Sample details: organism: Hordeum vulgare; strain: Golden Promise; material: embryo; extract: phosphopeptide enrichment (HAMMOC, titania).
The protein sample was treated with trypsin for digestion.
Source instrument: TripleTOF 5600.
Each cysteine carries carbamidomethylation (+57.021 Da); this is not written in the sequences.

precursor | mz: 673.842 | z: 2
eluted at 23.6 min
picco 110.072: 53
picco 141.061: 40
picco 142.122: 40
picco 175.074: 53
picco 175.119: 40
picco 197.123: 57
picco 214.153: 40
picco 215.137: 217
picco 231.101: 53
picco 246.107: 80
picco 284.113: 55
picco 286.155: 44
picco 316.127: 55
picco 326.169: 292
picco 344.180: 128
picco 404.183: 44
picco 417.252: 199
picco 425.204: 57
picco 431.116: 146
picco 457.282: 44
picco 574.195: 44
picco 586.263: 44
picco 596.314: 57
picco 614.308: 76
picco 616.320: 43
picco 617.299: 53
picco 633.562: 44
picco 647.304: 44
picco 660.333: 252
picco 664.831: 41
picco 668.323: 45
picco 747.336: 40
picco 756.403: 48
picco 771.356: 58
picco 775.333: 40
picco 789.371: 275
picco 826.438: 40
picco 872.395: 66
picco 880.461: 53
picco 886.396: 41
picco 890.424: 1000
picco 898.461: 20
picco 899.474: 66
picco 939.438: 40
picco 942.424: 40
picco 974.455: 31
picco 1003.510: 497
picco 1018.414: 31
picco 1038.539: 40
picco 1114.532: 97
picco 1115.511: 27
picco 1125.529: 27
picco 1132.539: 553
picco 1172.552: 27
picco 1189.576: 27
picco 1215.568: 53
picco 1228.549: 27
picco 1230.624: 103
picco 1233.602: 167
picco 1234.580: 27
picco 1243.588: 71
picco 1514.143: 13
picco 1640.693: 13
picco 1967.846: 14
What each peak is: 175.119 y1 +R | 417.252 y3 +LE | 660.333 y5 +QD | 789.371 y6 +E | 890.424 y7 +T | 1003.510 y8 +I | 1132.539 y9 +E | 1233.602 y10 +T | 617.299 y10 2+ | 215.137 b2 +IT | 344.180 b3 +E | 1172.552 b10 | 286.155 y2-H2O | 771.356 y6-H2O | 872.395 y7-H2O | 1114.532 y9-H2O | 1115.511 y9-NH3 | 1215.568 y10-H2O | 326.169 b3-H2O | 664.831 precursor-H2O 2+
Suggested sequence: ITEITEQDLER (very strong, 99%)
Molecular formula: C56H95N15O23
Intensity explained: 66%
Bond coverage: 8 of 10
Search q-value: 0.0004
Measured neutral mass: 1345.669 Da
Specificity: one end was not made by the enzyme